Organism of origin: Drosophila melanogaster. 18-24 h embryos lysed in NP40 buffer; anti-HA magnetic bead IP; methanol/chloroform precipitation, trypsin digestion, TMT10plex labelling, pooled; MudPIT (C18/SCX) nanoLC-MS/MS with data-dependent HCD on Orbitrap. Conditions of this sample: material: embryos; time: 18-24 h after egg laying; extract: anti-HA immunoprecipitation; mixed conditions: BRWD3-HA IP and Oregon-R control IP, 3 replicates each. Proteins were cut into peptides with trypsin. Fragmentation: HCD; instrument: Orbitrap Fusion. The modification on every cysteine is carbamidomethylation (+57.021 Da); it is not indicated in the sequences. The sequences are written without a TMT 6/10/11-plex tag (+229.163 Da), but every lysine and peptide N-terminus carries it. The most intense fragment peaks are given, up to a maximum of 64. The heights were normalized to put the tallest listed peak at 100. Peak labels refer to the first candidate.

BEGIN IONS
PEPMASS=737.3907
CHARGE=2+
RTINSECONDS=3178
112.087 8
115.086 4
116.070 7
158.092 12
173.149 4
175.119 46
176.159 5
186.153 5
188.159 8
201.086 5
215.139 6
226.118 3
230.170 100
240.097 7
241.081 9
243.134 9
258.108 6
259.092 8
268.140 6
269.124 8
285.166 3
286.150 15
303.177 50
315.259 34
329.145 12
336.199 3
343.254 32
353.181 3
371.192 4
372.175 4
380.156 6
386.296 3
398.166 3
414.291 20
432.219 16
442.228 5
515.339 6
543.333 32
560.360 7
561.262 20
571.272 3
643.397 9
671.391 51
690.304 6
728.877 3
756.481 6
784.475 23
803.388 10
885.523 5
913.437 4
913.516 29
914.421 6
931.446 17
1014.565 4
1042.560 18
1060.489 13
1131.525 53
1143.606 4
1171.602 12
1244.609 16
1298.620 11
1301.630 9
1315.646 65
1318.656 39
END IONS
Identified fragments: 175.119 = y1; 303.177 = y2; 432.219 = y3; 561.262 = y4; 690.304 = y5; 803.388 = y6; 931.446 = y7; 1060.489 = y8; 1131.525 = y9; 343.254 = b1; 414.291 = b2; 543.333 = b3; 671.391 = b4; 784.475 = b5; 913.516 = b6; 1042.560 = b7; 1171.602 = b8; 158.092 = y1-NH3; 285.166 = y2-H2O; 286.150 = y2-NH3; 913.437 = y7-H2O; 914.421 = y7-NH3; 315.259 = a1; 386.296 = a2; 515.339 = a3; 643.397 = a4; 756.481 = a5; 885.523 = a6; 1014.565 = a7; 1143.606 = a8; 728.877 = prec-NH3 2+; 201.086 = internal AE; 215.139 = internal LE-CO; 240.097 = internal EQ-H2O; 241.081 = internal EE-H2O; 243.134 = internal LE; 258.108 = internal EQ; 259.092 = internal EE; 329.145 = internal AEQ; 353.181 = internal EQL-H2O; 371.192 = internal EQL; 372.175 = internal LEE; 442.228 = internal AEQL; 112.087 = imm. R-NH3; 230.170 = cleaved tag
What it could be:
#1 IAEQLEEEQR | secure
Modifications: only the fixed ones; Formula: C59[13C]4H105N16[15N]O23; Theoretical neutral mass: 1472.7674 Da; Explained intensity: 78%; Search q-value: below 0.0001; Order not shown by the fragments: none